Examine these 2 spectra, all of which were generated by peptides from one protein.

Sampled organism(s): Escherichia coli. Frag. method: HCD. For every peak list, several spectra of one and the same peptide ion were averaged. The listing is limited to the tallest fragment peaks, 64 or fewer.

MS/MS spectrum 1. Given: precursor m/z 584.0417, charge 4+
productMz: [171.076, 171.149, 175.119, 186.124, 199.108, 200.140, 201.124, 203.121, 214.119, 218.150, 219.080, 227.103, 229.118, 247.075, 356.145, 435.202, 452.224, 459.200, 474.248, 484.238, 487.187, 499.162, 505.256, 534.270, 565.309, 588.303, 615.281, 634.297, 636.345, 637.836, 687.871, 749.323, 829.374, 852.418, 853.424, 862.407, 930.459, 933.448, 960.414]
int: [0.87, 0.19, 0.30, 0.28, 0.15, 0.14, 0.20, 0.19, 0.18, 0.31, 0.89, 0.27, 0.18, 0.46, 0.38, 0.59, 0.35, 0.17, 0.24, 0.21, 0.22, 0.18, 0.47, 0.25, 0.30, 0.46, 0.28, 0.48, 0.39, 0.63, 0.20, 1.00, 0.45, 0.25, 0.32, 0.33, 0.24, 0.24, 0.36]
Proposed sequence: DMVKPEEMVVLDRWAVGC[Carbamidomethyl]AK
P(correct): 99%
Assigned peaks: 219.080 is a2, 637.836 is y11(2+), 435.202 is y4, 588.303 is y10(2+), 247.075 is b2, 829.374 is b7, 356.145 is internal-PEE, 960.414 is b8, 218.150 is y2, 227.103 is internal-PE, 534.270 is y5, 930.459 is y16(2+), 487.187 is internal-PEEM, 484.238 is internal-KPEE, 201.124 is y2-NH3, 229.118 is internal-LD, 199.108 is internal-PE-CO, 200.140 is y2-H2O

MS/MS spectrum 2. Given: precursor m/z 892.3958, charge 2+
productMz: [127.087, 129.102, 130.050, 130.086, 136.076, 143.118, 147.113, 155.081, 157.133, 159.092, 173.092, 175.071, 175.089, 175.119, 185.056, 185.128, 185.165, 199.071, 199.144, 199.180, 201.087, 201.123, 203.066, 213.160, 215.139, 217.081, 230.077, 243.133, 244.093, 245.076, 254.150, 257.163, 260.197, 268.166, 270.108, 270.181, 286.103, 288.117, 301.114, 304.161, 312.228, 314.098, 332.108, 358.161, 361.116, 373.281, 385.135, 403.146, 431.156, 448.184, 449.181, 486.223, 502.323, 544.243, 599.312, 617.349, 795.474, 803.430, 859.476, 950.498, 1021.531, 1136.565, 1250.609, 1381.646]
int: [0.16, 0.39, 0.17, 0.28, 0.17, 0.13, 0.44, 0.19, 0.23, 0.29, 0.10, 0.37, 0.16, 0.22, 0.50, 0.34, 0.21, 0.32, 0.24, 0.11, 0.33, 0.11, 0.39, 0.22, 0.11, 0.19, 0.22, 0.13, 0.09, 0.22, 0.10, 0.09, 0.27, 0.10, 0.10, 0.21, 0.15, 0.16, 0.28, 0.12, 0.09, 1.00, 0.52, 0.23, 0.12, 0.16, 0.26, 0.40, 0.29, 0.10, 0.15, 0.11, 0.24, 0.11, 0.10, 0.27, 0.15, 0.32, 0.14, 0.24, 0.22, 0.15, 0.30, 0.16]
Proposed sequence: DSEAMNDAFWDELLK
P(correct): 99%
Assigned peaks: 314.098 is b3-H2O, 332.108 is b3, 185.056 is b2-H2O, 147.113 is y1, 403.146 is b4, 203.066 is b2, 129.102 is y1-H2O, 175.071 is a2, 201.087 is internal-EA, 199.071 is internal-SE-H2O, 803.430 is y6, 1250.609 is y10, 431.156 is internal-WDE, 159.092 is W immonium, 301.114 is internal-NDA, 130.086 is y1-NH3, 260.197 is y2, 617.349 is y5, 385.135 is b4-H2O, 950.498 is y7, 502.323 is y4, 358.161 is internal-DEL, 230.077 is internal-ND, 245.076 is internal-DE, 1021.531 is y8, 217.081 is internal-SE, 373.281 is y3, 288.117 is internal-SEA, 1381.646 is y11, 449.181 is internal-FWD, 1136.565 is y9, 243.133 is internal-EL, 361.116 is internal-MND, 215.139 is internal-EL-CO, 544.243 is internal-WDEL, 173.092 is internal-EA-CO, 270.108 is internal-SEA-H2O, 448.184 is internal-NDAF

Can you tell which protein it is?
Isoleucine--tRNA ligase (ileS, P00956).

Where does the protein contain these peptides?
DMVKPEEMVVLDRWAVGCAK (674-693), DSEAMNDAFWDELLK (800-814).

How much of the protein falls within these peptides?
35 of 938 residues (4%).